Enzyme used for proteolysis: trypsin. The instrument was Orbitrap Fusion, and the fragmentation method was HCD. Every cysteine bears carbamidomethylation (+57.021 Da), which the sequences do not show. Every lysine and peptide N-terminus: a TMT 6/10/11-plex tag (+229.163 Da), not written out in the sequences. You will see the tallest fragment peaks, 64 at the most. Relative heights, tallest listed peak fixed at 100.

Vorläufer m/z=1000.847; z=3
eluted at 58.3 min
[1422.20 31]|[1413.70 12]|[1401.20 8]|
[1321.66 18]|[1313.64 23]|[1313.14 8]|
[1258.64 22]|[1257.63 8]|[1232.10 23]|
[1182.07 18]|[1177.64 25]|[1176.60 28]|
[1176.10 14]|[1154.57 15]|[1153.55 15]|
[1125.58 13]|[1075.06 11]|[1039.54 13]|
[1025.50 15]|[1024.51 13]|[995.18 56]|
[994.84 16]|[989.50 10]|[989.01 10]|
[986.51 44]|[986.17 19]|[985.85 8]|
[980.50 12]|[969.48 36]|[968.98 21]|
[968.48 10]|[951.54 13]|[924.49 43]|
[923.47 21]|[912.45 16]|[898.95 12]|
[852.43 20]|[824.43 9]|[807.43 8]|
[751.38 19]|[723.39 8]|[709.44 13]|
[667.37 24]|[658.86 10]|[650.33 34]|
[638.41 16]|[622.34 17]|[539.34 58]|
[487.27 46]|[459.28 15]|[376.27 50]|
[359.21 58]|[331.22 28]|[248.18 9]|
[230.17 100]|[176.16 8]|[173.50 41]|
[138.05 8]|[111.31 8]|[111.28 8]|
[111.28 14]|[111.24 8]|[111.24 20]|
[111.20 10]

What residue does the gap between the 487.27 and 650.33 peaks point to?
The two peaks differ by 163.06; this matches tyrosine (Y), residue mass 163.06.

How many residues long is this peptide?
Its length is 22 residues.

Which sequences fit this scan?
EQYTTATEGTQVERPENQAVYK
ID confidence: 0.99

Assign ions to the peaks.
376.27  y(1)
539.34  y(2)
638.41  y(3)
709.44  y(4)
951.54  y(6)
1177.64  y(8)
667.37  y(9)++
924.49  y(14)++
989.01  y(15)++
1039.54  y(16)++
1075.06  y(17)++
1125.58  y(18)++
1176.10  y(19)++
1257.63  y(20)++
1321.66  y(21)++
359.21  b(1)
487.27  b(2)
650.33  b(3)
751.38  b(4)
852.43  b(5)
923.47  b(6)
1024.51  b(7)
1153.55  b(8)
912.45  b(14)++
1025.50  b(16)++
1182.07  b(19)++
1313.14  b(21)++
658.86  y(9)-NH3++
723.39  y(10)-NH3++
980.50  y(15)-NH3++
331.22  a(1)
459.28  a(2)
622.34  a(3)
824.43  a(5)
994.84  precursor-H2O+++
995.18  precursor-NH3+++
230.17  whole tag
1176.60  y(19)++ M+1
1313.64  b(21)++ M+1

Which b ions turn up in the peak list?
b1, b2, b3, b4, b5, b6, b7, b8, b14, b16, b19 and b21.

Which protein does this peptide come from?
Gamma-sarcoglycan (SGCG, A0A8D0NH35), residues 22 to 43; the same sequence is also encoded elsewhere (other genes: 8).